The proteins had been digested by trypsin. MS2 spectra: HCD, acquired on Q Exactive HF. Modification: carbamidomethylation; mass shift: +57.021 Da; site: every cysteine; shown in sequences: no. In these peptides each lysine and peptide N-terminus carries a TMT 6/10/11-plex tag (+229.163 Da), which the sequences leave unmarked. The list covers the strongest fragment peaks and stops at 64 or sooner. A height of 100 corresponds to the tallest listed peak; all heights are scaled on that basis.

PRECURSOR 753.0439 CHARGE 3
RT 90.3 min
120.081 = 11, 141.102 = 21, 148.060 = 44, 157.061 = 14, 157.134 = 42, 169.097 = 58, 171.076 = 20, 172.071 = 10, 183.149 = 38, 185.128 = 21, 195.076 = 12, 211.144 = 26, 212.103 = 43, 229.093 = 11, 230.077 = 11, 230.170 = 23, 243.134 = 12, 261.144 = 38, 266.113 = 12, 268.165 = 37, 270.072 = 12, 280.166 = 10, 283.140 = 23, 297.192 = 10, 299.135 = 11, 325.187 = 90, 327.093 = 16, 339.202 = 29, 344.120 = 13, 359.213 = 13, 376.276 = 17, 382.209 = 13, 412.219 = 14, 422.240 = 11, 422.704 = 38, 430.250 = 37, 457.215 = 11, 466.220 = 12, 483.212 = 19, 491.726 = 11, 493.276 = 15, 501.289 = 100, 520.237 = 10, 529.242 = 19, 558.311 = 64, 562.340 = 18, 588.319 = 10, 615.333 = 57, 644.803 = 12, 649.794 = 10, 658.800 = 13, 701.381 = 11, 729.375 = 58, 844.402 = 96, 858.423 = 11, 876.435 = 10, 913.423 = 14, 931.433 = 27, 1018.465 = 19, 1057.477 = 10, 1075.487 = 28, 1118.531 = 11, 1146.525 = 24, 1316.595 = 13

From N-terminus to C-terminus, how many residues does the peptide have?
It has 22 residues.

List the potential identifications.
#1 EAAGGNDSSGATSPINPAVALE, high

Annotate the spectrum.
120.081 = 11 ?, 141.102 = 21 internal-PA-CO, 148.060 = 44 y1, 157.061 = 14 ?, 157.134 = 42 internal-AL-CO, 169.097 = 58 internal-PA, 171.076 = 20 ?, 172.071 = 10 internal-GN, 183.149 = 38 internal-PI-CO, 185.128 = 21 internal-AL, 195.076 = 12 ?, 211.144 = 26 internal-PI, 212.103 = 43 internal-NP, 229.093 = 11 internal-GGN, 230.077 = 11 internal-ND, 230.170 = 23 tag ion, 243.134 = 12 y2-H2O, 261.144 = 38 y2, 266.113 = 12 ?, 268.165 = 37 internal-PAV, 270.072 = 12 ?, 280.166 = 10 ?, 283.140 = 23 internal-NPA, 297.192 = 10 ?, 299.135 = 11 ?, 325.187 = 90 internal-PIN, 327.093 = 16 ?, 339.202 = 29 internal-PAVA, 344.120 = 13 internal-GGND, 359.213 = 13 b1, 376.276 = 17 ?, 382.209 = 13 internal-NPAV, 412.219 = 14 internal-SPIN, 422.240 = 11 internal-PINP, 422.704 = 38 ?, 430.250 = 37 b2, 457.215 = 11 ?, 466.220 = 12 ?, 483.212 = 19 ?, 491.726 = 11 ?, 493.276 = 15 internal-PINPA, 501.289 = 100 b3, 520.237 = 10 ?, 529.242 = 19 ?, 558.311 = 64 b4, 562.340 = 18 ?, 588.319 = 10 ?, 615.333 = 57 b5, 644.803 = 12 ?, 649.794 = 10 ?, 658.800 = 13 ?, 701.381 = 11 a6, 729.375 = 58 b6, 844.402 = 96 b7, 858.423 = 11 ?, 876.435 = 10 ?, 913.423 = 14 b8-H2O, 931.433 = 27 b8, 1018.465 = 19 b9, 1057.477 = 10 b10-H2O, 1075.487 = 28 b10, 1118.531 = 11 a11, 1146.525 = 24 b11, 1316.595 = 13 b13-H2O

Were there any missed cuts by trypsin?
Zero missed sites.

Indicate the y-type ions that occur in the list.
y1 and y2.